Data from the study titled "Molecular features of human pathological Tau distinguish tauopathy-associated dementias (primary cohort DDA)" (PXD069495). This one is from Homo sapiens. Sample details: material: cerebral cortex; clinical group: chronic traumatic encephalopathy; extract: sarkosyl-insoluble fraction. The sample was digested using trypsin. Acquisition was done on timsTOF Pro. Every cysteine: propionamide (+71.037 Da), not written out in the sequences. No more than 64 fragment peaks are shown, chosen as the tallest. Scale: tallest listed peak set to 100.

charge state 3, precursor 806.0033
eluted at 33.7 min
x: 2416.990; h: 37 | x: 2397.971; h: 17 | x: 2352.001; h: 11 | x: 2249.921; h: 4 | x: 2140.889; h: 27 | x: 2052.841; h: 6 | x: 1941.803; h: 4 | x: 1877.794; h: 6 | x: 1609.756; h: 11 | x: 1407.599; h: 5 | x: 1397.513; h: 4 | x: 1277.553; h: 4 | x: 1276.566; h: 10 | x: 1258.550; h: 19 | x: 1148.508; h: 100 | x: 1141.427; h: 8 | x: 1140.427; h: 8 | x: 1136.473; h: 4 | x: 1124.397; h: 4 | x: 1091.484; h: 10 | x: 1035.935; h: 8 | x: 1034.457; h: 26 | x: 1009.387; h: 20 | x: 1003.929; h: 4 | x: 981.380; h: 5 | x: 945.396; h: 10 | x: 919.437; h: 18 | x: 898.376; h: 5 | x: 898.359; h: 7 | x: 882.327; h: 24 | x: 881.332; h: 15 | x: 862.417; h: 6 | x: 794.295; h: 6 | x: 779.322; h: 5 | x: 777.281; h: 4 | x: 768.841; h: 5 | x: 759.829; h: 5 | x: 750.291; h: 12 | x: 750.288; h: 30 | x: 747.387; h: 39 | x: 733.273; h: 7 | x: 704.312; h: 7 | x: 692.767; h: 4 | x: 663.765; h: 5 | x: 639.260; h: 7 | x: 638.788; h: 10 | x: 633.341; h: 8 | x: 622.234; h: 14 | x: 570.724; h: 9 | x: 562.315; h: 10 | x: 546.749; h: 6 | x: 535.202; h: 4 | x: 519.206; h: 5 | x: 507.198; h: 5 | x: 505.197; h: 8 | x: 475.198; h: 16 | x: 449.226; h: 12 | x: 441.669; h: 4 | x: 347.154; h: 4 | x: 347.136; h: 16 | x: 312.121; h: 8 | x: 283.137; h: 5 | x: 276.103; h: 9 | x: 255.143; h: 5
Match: M[+15.9949]QAQM[+15.9949]QMQMQGGDGDGGALGHHV (confidence 0.99)
Elemental formula: C94H150N32O35S4
Theoretical neutral mass: 2414.9824 Da
Error: +2.3 ppm
Share of listed intensity explained: 64%
Cleavages seen: 18 of 22
Taxon: Homo sapiens
Neutral mass: 2414.988 Da
Order not fixed by the main ion series: M1-Q2, G20-H21, H22-V23
Labelled peaks:
y(2)	255.143
y(4)	449.226
y(5)	562.315
y(6)	633.341
y(8)	747.387
y(9)	862.417
y(10)	919.437
y(11)	1034.457
y(12)	1091.484
y(13)	1148.508
y(14)	1276.566
y(14)++	638.788
y(15)	1407.599
y(15)++	704.312
y(19)	1941.803
y(21)	2140.889
b(2)	276.103
b(3)	347.136
b(4)	475.198
b(5)	622.234
b(6)	750.291
b(7)	881.332
b(8)	1009.387
b(9)	1140.427
y(14)-H2O	1258.550
y(16)-NH3++	759.829
y(19)-CH4SO	1877.794
y(20)-NH3	2052.841
b(6)-NH3	733.273
b(8)-CH4SO	945.396
b(22)-NH3++	1141.427
internal QMQM	519.206
internal QM[+15.9949]QM	535.202